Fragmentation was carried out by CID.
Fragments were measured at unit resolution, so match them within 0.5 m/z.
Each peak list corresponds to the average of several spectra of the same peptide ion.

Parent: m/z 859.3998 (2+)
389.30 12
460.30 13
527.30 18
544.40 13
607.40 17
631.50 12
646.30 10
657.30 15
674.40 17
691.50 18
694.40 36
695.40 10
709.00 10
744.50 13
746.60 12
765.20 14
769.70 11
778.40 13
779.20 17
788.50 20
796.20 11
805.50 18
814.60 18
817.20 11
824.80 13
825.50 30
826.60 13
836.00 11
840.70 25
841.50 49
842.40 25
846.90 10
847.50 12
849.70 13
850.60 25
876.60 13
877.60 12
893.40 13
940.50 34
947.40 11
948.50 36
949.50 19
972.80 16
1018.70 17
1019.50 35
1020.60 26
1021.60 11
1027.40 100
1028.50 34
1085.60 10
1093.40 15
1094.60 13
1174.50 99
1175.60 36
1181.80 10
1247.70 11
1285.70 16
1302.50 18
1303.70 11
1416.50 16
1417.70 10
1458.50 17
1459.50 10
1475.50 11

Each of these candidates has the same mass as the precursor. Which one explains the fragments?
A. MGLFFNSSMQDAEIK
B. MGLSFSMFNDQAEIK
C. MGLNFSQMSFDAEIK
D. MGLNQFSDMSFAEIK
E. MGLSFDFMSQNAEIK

Answer D: MGLNQFSDMSFAEIK. b and y ion matches: 6 for A, 7 for B, 9 for C, 17 for D and 6 for E.

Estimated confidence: near certain, 99%
Peak identities: y3 389.30, y4 460.30, b5-17 527.30, b5 544.40, y5 607.40, b6-17 674.40, b6 691.50, y6 694.40, y6 M+1 695.40, y12(2+) 709.00, b7 778.40, y7 825.50, y7 M+1 826.60, prec-18(2+) 850.60, b8 893.40, y8 940.50, y9 1027.40, y9 M+1 1028.50, b10-18 1093.40, b10-18 M+1 1094.60, y10 1174.50, y10 M+1 1175.60, y11 1302.50, y11 M+1 1303.70, y12 1416.50, y12 M+1 1417.70, b13 1458.50, b13 M+1 1459.50